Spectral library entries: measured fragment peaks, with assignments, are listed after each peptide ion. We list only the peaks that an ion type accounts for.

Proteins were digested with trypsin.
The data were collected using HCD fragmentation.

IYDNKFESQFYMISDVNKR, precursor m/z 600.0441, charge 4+
120.081 52 Imm-F
136.076 100 Imm-Y
173.130 2 internal IS-CO
175.120 16 y1
201.124 4 internal IS
216.099 6 internal SQ
243.145 3 internal NK
249.161 22 a2
267.118 4 internal YM-CO
277.157 4 b2
279.099 3 internal YD
283.144 7 internal FY-CO
295.113 2 internal YM
303.216 3 y2
311.140 5 internal FY
359.697 6 y6^2
363.169 3 internal SQF
416.243 5 y7^2
417.257 6 y3
481.760 6 y8^2
516.326 14 y4
563.290 5 y9^2
631.358 11 y5
636.832 2 y10^2
637.330 2 y10^2 M+1
701.364 4 y6-NH3
718.387 63 y6
799.879 2 y13-H2O^2
831.473 35 y7
882.423 4 y14^2
962.513 27 y8
1125.575 13 y9
1272.628 4 y10
How sure: 99%

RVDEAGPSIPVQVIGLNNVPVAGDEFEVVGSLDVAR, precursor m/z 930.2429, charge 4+
120.081 37 Imm-F
169.134 17 internal PV-CO
175.120 19 y1
197.130 17 internal PV
211.144 7 internal IP
228.134 6 internal VQ
229.094 9 internal NN
277.118 8 internal EF
325.189 29 internal PVQ
345.227 14 y3
424.255 11 internal PVQV
440.215 11 internal PVAGD
454.233 8 b9-H2O^2
460.252 15 y4
537.341 8 internal PVQVI
569.258 10 internal PVAGDE
573.332 9 y5
625.329 7 b12^2
625.830 7 b12^2 M+1
628.302 8 b6
660.372 23 y6
674.864 13 b13^2
717.393 100 y7
794.379 8 b8-H2O
812.387 11 b8
816.462 60 y8
880.452 18 y17^2
897.486 23 a9
915.525 24 y9
925.478 90 b9
980.044 13 b19^2
1044.568 16 y10
1121.601 15 b11
1191.630 9 y11
1249.667 13 b12
1320.684 7 y12
1348.725 15 b13
1461.786 11 b14
1492.710 8 y14
How sure: 99%

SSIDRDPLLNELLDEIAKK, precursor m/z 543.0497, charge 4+
129.103 100 y1-H2O
130.087 31 y1-NH3
147.077 72 a2
147.113 55 y1
175.072 44 b2
275.209 29 y2
337.659 14 b6^2
346.246 34 y3
357.177 28 internal LNE
358.162 31 internal LDE
459.328 16 y4
500.249 21 internal IDRD
588.378 30 y5
656.300 12 b6-H2O
674.310 52 b6
703.403 80 y6
771.366 24 b7
816.487 86 y7
884.451 55 b8
929.574 37 y8
997.534 15 b9
1058.606 16 y9
1172.656 14 y10
How sure: 99%